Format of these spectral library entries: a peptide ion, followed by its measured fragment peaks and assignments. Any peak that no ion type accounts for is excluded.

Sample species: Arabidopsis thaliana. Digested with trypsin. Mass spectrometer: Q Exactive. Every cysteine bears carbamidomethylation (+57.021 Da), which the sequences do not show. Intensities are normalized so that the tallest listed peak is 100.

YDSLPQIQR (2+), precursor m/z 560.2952
348.116  14 <b(3)-H2O>
544.326  6 <y(4)>
641.375  100 <y(5)>
754.459  6 <y(6)>
841.493  34 <y(7)>
956.522  17 <y(8)>
Chance of being right: 99%